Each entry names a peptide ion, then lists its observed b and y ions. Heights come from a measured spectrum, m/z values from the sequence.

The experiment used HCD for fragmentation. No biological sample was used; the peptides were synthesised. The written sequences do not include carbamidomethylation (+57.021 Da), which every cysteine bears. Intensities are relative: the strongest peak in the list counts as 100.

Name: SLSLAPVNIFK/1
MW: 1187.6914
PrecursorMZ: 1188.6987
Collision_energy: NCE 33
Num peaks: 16
147.1128 3 y1
201.1234 11 b2
288.1554 17 b3
294.1812 15 y2
401.2395 9 b4
407.2653 4 y3
472.2766 15 b5
521.3082 33 y4
620.3766 4 y5
668.3978 3 b7
717.4294 100 y6
782.4407 4 b8
788.4665 21 y7
895.5247 10 b9
901.5505 3 y8
988.5826 6 y9

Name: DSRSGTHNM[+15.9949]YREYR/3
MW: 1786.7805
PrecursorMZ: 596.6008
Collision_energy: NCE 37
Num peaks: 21
175.1190 41 y1
203.0663 7 b2
312.1666 6 y4++
338.1823 100 y2
359.1674 9 b3
371.1674 16 b7++
393.6983 18 y5++
428.1888 29 b8++
446.1994 4 b4
467.2160 11 y6++
467.2249 11 y3
501.7065 4 b9++
503.2209 3 b5
524.2375 4 y7++
592.7669 4 y8++
604.2686 25 b6
671.8015 8 y10++
715.3175 9 y11++
725.8101 6 b12++
741.3275 11 b7
1047.4677 9 y7

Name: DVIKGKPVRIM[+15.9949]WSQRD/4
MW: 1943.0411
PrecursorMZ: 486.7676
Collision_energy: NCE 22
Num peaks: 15
134.0448 17 y1
215.1026 14 b2
321.2027 3 b6++
418.2045 3 y3
419.2633 2 b8++
435.2240 31 y10+++
480.6112 8 b12+++
496.9295 2 y12+++
505.2365 2 y4
539.6278 11 y13+++
577.3225 100 y14+++
610.3453 2 y15+++
641.3981 6 b6
652.3324 31 y10++
744.8906 3 y12++

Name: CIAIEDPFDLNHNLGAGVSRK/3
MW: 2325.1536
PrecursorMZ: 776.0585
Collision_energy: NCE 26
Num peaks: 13
147.1128 2 y1
274.1220 37 b2
345.1591 33 b3
458.2432 10 b4
587.2858 2 b5
633.3573 2 y12++
674.3944 2 y7
690.8707 1 y13++
812.9313 45 y15++
870.4448 22 y16++
934.9661 43 y17++
991.5081 29 y18++
1027.0267 100 y19++

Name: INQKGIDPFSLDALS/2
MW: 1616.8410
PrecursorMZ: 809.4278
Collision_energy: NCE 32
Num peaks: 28
106.0499 2 y1
219.1339 36 y2
228.1343 35 b2
290.1711 2 y3
356.1928 28 b3
405.1980 2 y4
433.7402 16 b8++
484.2878 10 b4
507.2744 19 b9++
541.3093 21 b5
550.7904 44 b10++
605.3141 1 y6
607.3324 6 b11++
654.3933 46 b6
664.8459 68 b12++
700.3644 23 b13++
752.3825 14 y7
756.9065 1 b14++
769.4203 100 b7
849.4352 13 y8
866.4730 6 b8
1013.5414 32 b9
1100.5735 23 b10
1213.6576 5 b11
1262.6627 3 y12
1328.6844 10 b12
1390.7213 1 y13
1399.7216 18 b13

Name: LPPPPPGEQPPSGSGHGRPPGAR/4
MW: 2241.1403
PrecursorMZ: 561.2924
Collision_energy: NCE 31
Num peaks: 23
175.1190 2 y1
211.1441 7 b2
308.1969 2 b3
405.2496 8 b4
411.5463 12 y13+++
443.8972 86 y14+++
497.2831 4 y5
502.3024 9 b5
524.7734 8 y11++
568.2894 18 y12++
613.3066 15 y19+++
616.8158 89 y13++
645.6575 13 y20+++
656.3766 11 b7
665.3422 100 y14++
666.3378 17 b21+++
678.0084 15 y21+++
729.3715 6 y15++
785.4192 11 b8
870.9299 3 y18++
913.4778 17 b9
919.4562 5 y19++
967.9826 3 y20++

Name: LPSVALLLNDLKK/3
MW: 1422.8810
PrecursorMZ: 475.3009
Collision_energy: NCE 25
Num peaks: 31
147.1128 3 y1
194.6496 1 y3++
211.1441 6 b2
252.1630 1 y4++
275.2078 2 y2
298.1761 1 b3
309.1845 2 y5++
365.7265 5 y6++
388.2918 3 y3
397.2445 1 b4
422.2686 3 y7++
468.2816 10 b5
478.8106 2 y8++
503.3188 3 y4
514.3292 8 y9++
563.8633 5 y10++
581.3657 14 b6
607.3793 40 y11++
617.3617 19 y5
655.9058 100 y12++
694.4498 7 b7
730.4457 14 y6
807.5339 1 b8
843.5298 7 y7
921.5768 1 b9
956.6139 3 y8
1027.6510 4 y9
1036.6038 1 b10
1126.7194 1 y10
1149.6877 1 b11
1213.7515 1 y11

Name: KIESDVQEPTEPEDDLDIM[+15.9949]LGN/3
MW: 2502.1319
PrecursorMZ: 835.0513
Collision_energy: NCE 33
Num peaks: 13
133.0608 100 y1
190.0822 42 y2
242.1863 8 b2
303.1663 33 y3
371.2289 10 b3
450.2017 22 y4
573.2878 24 b5
672.3563 37 b6
799.3651 8 b14++
800.4149 34 b7
929.4575 82 b8
1127.5579 12 b10
1256.6005 28 b11

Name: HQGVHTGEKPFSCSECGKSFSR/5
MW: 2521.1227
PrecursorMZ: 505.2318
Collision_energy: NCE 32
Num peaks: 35
175.1190 13 y1
262.1510 11 y2
266.1248 14 b2
280.1404 30 b5++
323.1462 8 b3
330.6642 8 b6++
341.1876 6 y6++
409.2194 25 y3
421.2029 21 y7++
422.2146 55 b4
423.6963 12 b8++
435.8827 6 b12+++
487.7438 11 b9++
489.2262 9 b13+++
496.2514 100 y4
516.8905 11 y13+++
518.2369 5 b14+++
529.2402 18 y9++
559.2736 12 b5
559.5888 7 y14+++
561.2511 14 b15+++
609.2555 30 y10++
621.6102 12 y16+++
624.3464 10 y5
652.7715 56 y11++
655.2927 30 y17+++
681.3679 20 y6
726.3057 22 y12++
774.8322 45 y13++
776.8517 4 b14++
841.3985 18 y7
846.3853 6 b8
970.4411 5 y8
1057.4625 12 b19++
1057.4731 12 y9

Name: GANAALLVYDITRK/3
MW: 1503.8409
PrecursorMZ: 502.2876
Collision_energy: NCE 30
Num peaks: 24
129.0659 34 b2
147.1128 4 y1
243.1088 18 b3
259.1765 3 y4++
303.2139 4 y2
314.1459 8 b4
316.6899 1 y5++
385.1830 3 b5
398.2216 14 y6++
404.2616 10 y3
447.7558 24 y7++
504.2979 37 y8++
517.3456 23 y4
560.8398 44 y9++
596.3585 40 y10++
611.3511 1 b7
631.8770 24 y11++
632.3726 57 y5
688.8984 29 y12++
795.4359 100 y6
894.5043 66 y7
1007.5884 37 y8
1120.6725 11 y9
1191.7096 5 y10